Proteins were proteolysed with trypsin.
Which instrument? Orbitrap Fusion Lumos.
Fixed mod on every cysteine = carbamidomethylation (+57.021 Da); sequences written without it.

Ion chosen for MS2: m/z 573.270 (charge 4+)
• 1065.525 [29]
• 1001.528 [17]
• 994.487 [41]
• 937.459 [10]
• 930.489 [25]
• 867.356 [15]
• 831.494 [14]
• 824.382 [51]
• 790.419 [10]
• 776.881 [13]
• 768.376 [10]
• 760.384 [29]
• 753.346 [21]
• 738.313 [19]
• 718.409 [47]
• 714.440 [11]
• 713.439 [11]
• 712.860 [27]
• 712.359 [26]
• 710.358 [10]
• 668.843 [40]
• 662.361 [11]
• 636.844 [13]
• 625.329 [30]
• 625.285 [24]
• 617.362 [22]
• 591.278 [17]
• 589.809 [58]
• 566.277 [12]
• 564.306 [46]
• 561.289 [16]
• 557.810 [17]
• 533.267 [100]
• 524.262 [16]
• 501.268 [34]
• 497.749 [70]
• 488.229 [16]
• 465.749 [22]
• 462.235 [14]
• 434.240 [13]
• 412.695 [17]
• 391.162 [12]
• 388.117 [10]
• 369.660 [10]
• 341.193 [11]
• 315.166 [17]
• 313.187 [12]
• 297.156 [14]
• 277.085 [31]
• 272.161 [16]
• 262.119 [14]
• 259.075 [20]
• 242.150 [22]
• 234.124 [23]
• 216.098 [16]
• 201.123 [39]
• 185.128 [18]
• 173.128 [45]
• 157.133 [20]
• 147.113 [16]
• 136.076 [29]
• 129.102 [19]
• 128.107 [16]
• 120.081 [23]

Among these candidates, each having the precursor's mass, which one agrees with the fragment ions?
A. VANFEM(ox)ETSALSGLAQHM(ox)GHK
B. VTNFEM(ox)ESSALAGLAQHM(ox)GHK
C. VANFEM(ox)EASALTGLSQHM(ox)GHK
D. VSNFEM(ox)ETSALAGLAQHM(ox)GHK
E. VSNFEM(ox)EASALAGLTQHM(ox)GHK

VTNFEM(ox)ESSALAGLAQHM(ox)GHK, labeled B. Matching the b and y ions to the spectrum gives 10 for A, 23 for B, 5 for C, 15 for D and 5 for E.

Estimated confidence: 0.99
Peaks accounted for: 120.081 = immonium F, 129.102 = y1-H2O+, 147.113 = y1+, 157.133 = int(AL-CO), 173.128 = a2+, 185.128 = int(AL), 201.123 = b2+, 216.098 = int(TN), 234.124 = int(NF-CO), 242.150 = int(LAG), 259.075 = int(EM(ox)-H2O), 262.119 = int(NF), 272.161 = int(SAL), 277.085 = int(EM(ox)), 297.156 = b3-H2O+, 313.187 = int(LAQ), 315.166 = b3+, 341.193 = y3+, 391.162 = int(NFE), 412.695 = y7++, 434.240 = a4+, 462.235 = b4+, 465.749 = y9-CH4SO++, 488.229 = y4+, 497.749 = y9++, 501.268 = y10-CH4SO++, 533.267 = y10++, 557.810 = y11-CH4SO++, 561.289 = y5-CH4SO+, 589.809 = y11++, 591.278 = b5+, 625.285 = y5+, 625.329 = y12++, 636.844 = y13-CH4SO++, 668.843 = y13++, 712.359 = y14++, 712.860 = y14++ 13C, 738.313 = b6+, 753.346 = y6+, 760.384 = y7-CH4SO+, 776.881 = y15++, 824.382 = y7+, 867.356 = b7+, 930.489 = y9-CH4SO+, 937.459 = y8+, 994.487 = y9+, 1001.528 = y10-CH4SO+, 1065.525 = y10+